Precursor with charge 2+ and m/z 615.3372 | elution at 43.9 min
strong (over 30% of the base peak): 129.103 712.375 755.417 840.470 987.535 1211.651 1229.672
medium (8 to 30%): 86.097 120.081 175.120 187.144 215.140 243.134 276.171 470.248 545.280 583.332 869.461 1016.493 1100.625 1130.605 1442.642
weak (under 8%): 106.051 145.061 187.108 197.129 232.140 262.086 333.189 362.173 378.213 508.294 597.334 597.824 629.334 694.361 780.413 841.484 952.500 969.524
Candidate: ELFKELHTGR, high
PTMs: none | From protein: Large subunit GTPase 1 homolog (LSG1, Q9H089) | Protein positions: 371-380 | Organism: Homo sapiens | Order not shown by the fragments: none
Ion assignments:
imm. L/I	86.097
imm. F	120.081
y1	175.120
a2	215.140
y2	232.140
b2	243.134
internal FK	276.171
y3	333.189
y4	470.248
y5	583.332
b5-H2O	629.334
y6-H2O	694.361
y6	712.375
y7	840.470
y8-H2O	969.524
y8	987.535
y9	1100.625
p	1229.672
Likely also present: TIM(ox)NPIGQGAGR, 2+, precursor 615.82. Ions: b3 362.173, y6 545.280, y8 755.417, y9 869.461, y10 1016.493

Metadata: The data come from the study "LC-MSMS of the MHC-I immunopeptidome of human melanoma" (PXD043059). This one is from Homo sapiens. Experimental condition: extract: MHC class I immunoprecipitated peptides. Which protease was used? None; the peptides were measured undigested. MS/MS acquired on orbitrap.